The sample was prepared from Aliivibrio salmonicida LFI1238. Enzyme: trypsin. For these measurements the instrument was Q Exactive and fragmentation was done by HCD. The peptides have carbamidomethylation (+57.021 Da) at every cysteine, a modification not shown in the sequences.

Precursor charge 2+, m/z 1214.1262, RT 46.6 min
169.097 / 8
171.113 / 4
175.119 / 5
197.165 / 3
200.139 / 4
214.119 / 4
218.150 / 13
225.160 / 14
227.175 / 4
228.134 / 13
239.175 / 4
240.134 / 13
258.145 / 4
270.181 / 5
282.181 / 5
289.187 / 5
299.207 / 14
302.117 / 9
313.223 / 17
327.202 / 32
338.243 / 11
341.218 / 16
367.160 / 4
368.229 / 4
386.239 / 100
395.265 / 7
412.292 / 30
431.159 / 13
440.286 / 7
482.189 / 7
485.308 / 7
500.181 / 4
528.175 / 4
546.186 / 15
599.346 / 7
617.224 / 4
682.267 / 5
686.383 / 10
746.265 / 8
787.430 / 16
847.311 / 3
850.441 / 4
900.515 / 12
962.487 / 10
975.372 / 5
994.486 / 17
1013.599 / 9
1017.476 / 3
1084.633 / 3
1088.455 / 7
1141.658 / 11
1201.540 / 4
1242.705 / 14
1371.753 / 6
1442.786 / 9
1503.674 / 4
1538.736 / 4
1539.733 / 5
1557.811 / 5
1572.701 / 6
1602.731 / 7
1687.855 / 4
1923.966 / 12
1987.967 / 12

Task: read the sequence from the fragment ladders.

The 2+ precursor ion, m/z 1214.1262, has neutral mass 2426.238 Da.

y ladder from the C-terminus, baseline water + proton = 19.018:
y2 218.150: +199.132 = perhaps A + K (order unknown)
y3 289.187: +71.037 = A
y4 386.239: +97.052 = P
y5 485.308: +99.069 = V
y6 599.346: +114.038 = N
y7 686.383: +87.037 = S
y8 787.430: +101.047 = T
y9 900.515: +113.085 = L/I
y10 1013.599: +113.084 = L/I
y11 1084.633: +71.034 = A
y12 1141.658: +57.025 = G
y13 1242.705: +101.047 = T
y14 1371.753: +129.048 = E
y15 1442.786: +71.033 = A
y16 1557.811: +115.025 = D
y(n) 1987.967: +430.156 = unidentified residues
From the end of the y ladder to the whole peptide (MH+): 439.28 = unidentified residues

b fragments, read from the N-terminus, starting with one proton (1.007):
b(n) 270.181: +269.174 = perhaps L/I + R (order unknown)
b(n) 327.202: +57.021 = G
b(n) 440.286: +113.084 = L/I

These singly charged ions give only part of the sequence: <269.174>GL<430.156>DAETGALLTSNVPA<199.132>. Any L could be I.

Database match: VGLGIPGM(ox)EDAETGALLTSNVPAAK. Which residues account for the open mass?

- VGL: calculated 269.174, observed 269.174
- PGM(ox)E: calculated 430.152, observed 430.156
- AK: calculated 199.132, observed 199.132
Whole peptide: calculated 2426.236 Da, measured 2426.238.

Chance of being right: 99%
Peak identities:
169.097 internal PA
171.113 internal GL
200.139 y2-18
214.119 internal NV
218.150 y2
227.175 internal LL
228.134 internal GLG
240.134 internal PAA
270.181 b3
289.187 y3
299.207 a4
302.117 internal PGM(ox)
327.202 b4
341.218 internal GLGI
368.229 y4-18
386.239 y4
412.292 a5
431.159 internal PGM(ox)E
440.286 b5
485.308 y5
546.186 internal PGM(ox)ED
599.346 y6
617.224 internal PGM(ox)EDA
686.383 y7
787.430 y8
900.515 y9
962.487 y20-64^2+
994.486 y20^2+
1013.599 y10
1084.633 y11
1141.658 y12
1242.705 y13
1371.753 y14
1442.786 y15
1557.811 y16
1923.966 y20-64
1987.967 y20